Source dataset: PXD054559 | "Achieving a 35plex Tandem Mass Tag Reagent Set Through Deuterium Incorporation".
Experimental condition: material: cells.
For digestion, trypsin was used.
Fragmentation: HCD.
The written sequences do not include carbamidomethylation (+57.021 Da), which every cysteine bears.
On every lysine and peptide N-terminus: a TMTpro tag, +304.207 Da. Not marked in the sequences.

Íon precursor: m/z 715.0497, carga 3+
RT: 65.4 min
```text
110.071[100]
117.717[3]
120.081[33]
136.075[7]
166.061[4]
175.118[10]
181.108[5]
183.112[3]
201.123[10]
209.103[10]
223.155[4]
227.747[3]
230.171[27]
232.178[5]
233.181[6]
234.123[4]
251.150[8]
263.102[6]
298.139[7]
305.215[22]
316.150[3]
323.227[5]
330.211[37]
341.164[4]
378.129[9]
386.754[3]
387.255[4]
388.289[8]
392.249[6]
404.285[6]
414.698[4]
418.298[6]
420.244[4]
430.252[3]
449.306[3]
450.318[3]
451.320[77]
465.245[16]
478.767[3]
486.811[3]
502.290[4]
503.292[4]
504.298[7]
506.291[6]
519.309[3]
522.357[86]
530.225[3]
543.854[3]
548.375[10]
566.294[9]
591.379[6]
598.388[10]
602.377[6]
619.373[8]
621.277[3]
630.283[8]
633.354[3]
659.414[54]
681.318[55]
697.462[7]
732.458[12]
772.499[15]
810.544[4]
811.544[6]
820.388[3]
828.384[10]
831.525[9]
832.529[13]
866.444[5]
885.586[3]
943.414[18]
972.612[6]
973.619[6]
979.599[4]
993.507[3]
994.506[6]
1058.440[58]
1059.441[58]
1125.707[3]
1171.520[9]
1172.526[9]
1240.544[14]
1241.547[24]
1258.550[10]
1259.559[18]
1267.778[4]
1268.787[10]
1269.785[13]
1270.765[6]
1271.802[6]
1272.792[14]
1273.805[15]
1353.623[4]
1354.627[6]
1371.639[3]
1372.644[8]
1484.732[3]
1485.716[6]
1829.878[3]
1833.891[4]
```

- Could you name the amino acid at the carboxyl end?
  Residue: lysine (K).

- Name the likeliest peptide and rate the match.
  CTDFDDISLLHAK (confidence 0.99)

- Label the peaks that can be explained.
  [(110.071, "immonium H"), (120.081, "immonium F"), (181.108, "HA-CO internal"), (183.112, "IS-H2O internal"), (201.123, "IS internal"), (209.103, "HA internal"), (223.155, "LH-CO internal"), (251.150, "LH internal"), (263.102, "DF internal"), (298.139, "DIS-H2O internal"), (305.215, "intact tag"), (316.150, "DIS internal"), (330.211, "y_3(2+)"), (378.129, "DFD internal"), (386.754, "y_4(2+)"), (451.320, "y_1"), (465.245, "b_1"), (486.811, "y_6(2+)"), (522.357, "y_2"), (566.294, "b_2"), (659.414, "y_3"), (681.318, "b_3"), (772.499, "y_4"), (828.384, "b_4"), (885.586, "y_5"), (943.414, "b_5"), (972.612, "y_6"), (973.619, "y_6+i"), (1058.440, "b_6"), (1059.441, "b_6+i"), (1171.520, "b_7"), (1172.526, "b_7+i"), (1240.544, "b_8-H2O"), (1258.550, "b_8"), (1353.623, "b_9-H2O"), (1354.627, "b_9-H2O+i"), (1371.639, "b_9"), (1484.732, "b_10")]

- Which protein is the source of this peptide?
  DNA mismatch repair protein Msh3 (MSH3, P20585), residues 166 to 178.

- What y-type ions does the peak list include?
  y1, y2, y3, y4, y5 and y6.

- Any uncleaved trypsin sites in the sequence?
  Missed sites: 0.

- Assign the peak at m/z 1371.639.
  The peak at m/z 1371.639 comes from b_9, that is, the first 9 residues (CTDFDDISL), charge 1+.